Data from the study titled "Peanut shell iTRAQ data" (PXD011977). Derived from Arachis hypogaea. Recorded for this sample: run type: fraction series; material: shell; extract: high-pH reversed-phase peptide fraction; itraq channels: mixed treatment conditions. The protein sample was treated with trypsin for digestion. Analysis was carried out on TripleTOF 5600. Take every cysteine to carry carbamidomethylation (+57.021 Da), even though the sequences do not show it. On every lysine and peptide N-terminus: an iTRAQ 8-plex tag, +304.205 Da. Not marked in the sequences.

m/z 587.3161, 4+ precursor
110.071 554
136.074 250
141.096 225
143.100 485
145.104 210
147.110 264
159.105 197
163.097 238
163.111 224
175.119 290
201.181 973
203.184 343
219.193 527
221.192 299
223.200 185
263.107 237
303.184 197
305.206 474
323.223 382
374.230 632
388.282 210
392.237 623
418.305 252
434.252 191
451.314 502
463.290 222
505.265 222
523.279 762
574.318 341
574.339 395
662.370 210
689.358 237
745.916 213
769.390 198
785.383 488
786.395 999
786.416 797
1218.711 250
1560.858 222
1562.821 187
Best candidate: SMFDAGSQKPDSIAGAR (confident, 99%)
Modifications: only the fixed ones
Calculated mass: 2345.2259 Da
Matched intensity: 25%
Bond coverage: 8 of 16
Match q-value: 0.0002
Taxon: Arachis hypogaea
Observed mass: 2345.235 Da
Order taken from the database: S1-M2, F3-D4, G6-Q8, S12-A16
Ions assigned: {"y1": 175.119, "b2": 523.279, "y6": 574.339, "y7": 689.358, "y12(2+)": 745.916, "y8-NH3": 769.390, "b4": 785.383, "y8": 786.416, "y9": 1218.711}